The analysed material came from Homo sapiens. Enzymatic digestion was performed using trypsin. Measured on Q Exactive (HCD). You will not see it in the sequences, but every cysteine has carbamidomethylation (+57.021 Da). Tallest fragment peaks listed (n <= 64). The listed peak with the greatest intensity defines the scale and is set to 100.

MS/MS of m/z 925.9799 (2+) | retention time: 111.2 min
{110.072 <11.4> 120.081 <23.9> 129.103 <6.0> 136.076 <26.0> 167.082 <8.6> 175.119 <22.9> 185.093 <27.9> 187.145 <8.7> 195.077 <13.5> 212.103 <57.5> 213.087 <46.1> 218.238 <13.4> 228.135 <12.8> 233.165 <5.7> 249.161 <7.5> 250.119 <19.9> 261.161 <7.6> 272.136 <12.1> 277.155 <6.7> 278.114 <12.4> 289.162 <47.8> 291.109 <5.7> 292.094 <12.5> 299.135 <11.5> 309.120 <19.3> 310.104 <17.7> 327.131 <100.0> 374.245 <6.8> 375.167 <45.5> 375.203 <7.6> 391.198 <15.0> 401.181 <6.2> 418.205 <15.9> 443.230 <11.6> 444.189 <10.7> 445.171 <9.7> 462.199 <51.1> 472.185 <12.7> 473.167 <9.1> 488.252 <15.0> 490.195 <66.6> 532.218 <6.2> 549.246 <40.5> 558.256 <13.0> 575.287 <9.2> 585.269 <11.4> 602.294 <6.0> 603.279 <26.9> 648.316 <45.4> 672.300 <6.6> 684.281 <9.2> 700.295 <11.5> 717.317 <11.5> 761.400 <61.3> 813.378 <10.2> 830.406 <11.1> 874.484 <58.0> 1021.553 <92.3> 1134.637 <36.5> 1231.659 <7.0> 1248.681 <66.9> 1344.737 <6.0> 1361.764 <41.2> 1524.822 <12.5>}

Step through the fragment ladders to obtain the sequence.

The precursor ion at m/z 925.9799 carries charge 2+, so its neutral mass is 1849.945 Da.

y ladder as read from the C-terminus, with water plus a proton (19.018) as the base:
y1 175.119: +156.101 = R
y2 289.162: +114.043 = N
y3 418.205: +129.043 = E
y4 549.246: +131.041 = M
y5 648.316: +99.070 = V
y6 761.400: +113.084 = L/I
y7 874.484: +113.084 = L/I
y8 1021.553: +147.069 = F
y9 1134.637: +113.084 = L/I
y10 1248.681: +114.044 = N
y11 1361.764: +113.083 = L/I
y12 1524.822: +163.058 = Y
From the final y ion to the whole peptide (MH+): 326.13 = perhaps Y + Y

In the b series, reading runs from the N-terminus and begins at a proton (1.007):
b2 213.087: +212.080 = possibly D + P (order not shown)
b3 327.131: +114.044 = N
b4 490.195: +163.064 = Y
b5 603.279: +113.084 = L/I
b6 717.317: +114.038 = N
b7 830.406: +113.089 = L/I

The steps fix [gap 212.080]NYLNLFLLVMENR, where a mass stands for residues that they leave open. L is written for L/I.

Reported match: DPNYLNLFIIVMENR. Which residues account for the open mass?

The gap of 212.080 is DP, calculated 212.080.
Whole peptide: calculated 1849.940 Da, measured 1849.945.

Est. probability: 99%
Matched peaks: {"y1": 175.119, "y2": 289.162, "y3": 418.205, "y4": 549.246, "y5": 648.316, "y6": 761.400, "y7": 874.484, "y8": 1021.553, "y9": 1134.637, "y10": 1248.681, "y11": 1361.764, "y12": 1524.822, "b2": 213.087, "b3": 327.131, "b4": 490.195, "b5": 603.279, "b6": 717.317, "b7": 830.406, "y2-NH3": 272.136, "y3-NH3": 401.181, "y4-NH3": 532.218, "y10-NH3": 1231.659, "y11-NH3": 1344.737, "b2-H2O": 195.077, "b3-H2O": 309.120, "b3-NH3": 310.104, "b4-H2O": 472.185, "b4-NH3": 473.167, "b5-H2O": 585.269, "b6-NH3": 700.295, "b7-NH3": 813.378, "a2": 185.093, "a3": 299.135, "a4": 462.199, "a5": 575.287, "PN internal": 212.103, "LN internal": 228.135, "LF-CO internal": 233.165, "YL-CO internal": 249.161, "NY-CO internal": 250.119, "LF internal": 261.161, "YL internal": 277.155, "NY internal": 278.114, "LFI internal": 374.245, "PNY internal": 375.167, "NLF internal": 375.203, "NYL internal": 391.198, "PNYL internal": 488.252, "PNYLN internal": 602.294, "imm(F)": 120.081, "imm(Y)": 136.076}